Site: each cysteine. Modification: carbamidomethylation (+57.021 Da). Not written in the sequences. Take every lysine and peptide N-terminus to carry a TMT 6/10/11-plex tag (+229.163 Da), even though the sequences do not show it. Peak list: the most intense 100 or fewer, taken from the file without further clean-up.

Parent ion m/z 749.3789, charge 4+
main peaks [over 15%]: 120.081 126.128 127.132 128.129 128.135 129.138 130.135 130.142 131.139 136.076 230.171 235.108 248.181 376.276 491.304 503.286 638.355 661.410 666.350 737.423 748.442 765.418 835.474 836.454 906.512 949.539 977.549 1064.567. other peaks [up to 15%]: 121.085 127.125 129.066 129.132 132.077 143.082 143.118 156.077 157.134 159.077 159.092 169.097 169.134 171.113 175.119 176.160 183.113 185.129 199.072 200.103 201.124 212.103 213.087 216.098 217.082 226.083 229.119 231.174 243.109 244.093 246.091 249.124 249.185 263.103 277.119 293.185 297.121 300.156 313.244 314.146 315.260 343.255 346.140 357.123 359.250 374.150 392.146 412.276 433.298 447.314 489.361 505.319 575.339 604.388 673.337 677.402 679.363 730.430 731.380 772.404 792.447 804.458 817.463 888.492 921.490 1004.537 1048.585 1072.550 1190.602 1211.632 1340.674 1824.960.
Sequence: LCYVALDFENEMNTAAASSSVDK as its M+1 isotope - 75%; or LCYVALDFENEMNTAASASSVDK as its M+1 isotope - 5%
Observed mass: 2993.486 Da (M+1 peak)
Labelled peaks (top candidate): y1 (376.276), y2 (491.304), y4 (677.402), b1 (343.255), b2 (503.286), b3 (666.350), b4 (765.418), b5 (836.454), b6 (949.539), b7 (1064.567), b8 (1211.632), b9 (1340.674), y1-NH3 (359.250), a1 (315.260), a3 (638.355), a4 (737.423), AA internal (143.082), VA-CO internal (143.118), AL-CO internal (157.134), AS internal (159.077), VA internal (171.113), AL internal (185.129), LD-CO internal (201.124), NT internal (216.098), EN-H2O internal (226.083), LD internal (229.119), DF-CO internal (235.108), EN internal (244.093), MN internal (246.091), FE-CO internal (249.124), DF internal (263.103), FE internal (277.119), ALD internal (300.156), DFE internal (392.146), immonium F (120.081), immonium Y (136.076), tag ion (230.171), reporter (126.128), reporter (127.125), reporter (127.132), reporter (128.129), reporter (128.135), reporter (129.132), reporter (129.138), reporter (130.135), reporter (130.142), reporter (131.139), immonium F isotope (121.085), tag ion isotope (231.174)

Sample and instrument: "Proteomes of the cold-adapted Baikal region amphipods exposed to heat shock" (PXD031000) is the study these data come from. The study compares the proteome response to acute heat shock in three amphipod species, two cold-adapted endemics and one widespread Holarctic species. Animals acclimated at 6 °C were exposed to 24.6 °C or kept at 6 °C for 24 h, with additional pre-exposure controls and a pooled reference, multiplexed by TMT 10-plex labelling. Digestion enzyme: trypsin. MS used: Q Exactive. Where isotope peaks gave a fragment's charge, it was converted to its singly charged m/z.